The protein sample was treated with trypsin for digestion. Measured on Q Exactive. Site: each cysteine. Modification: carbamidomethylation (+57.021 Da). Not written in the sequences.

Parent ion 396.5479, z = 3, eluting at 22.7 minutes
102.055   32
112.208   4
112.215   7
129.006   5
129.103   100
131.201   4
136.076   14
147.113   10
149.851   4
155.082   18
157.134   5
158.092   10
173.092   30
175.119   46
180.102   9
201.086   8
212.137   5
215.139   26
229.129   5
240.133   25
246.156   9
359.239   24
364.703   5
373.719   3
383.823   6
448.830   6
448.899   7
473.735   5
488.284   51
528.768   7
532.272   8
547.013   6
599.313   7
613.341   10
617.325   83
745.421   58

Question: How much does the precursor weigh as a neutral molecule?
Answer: 1186.622 Da, where the mass equals 3 times (m/z − 1.00728).

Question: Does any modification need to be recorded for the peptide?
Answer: No, none to report.

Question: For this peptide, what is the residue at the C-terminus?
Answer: R (arginine).

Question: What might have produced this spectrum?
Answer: IEAEKEELAR (0.99)

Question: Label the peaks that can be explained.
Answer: 102.055 is immonium E | 158.092 is y(1)-NH3+ | 173.092 is internal-EA-CO | 175.119 is y(1)+ | 201.086 is internal-EA | 215.139 is a(2)+ | 229.129 is y(2)-NH3+ | 246.156 is y(2)+ | 359.239 is y(3)+ | 364.703 is y(6)-NH3++ | 488.284 is y(4)+ | 528.768 is y(9)-H2O++ | 599.313 is y(5)-H2O+ | 617.325 is y(5)+ | 745.421 is y(6)+

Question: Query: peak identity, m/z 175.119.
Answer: Assignment for m/z 175.119: y(1)+, i.e. the last residue (R), charge 1+.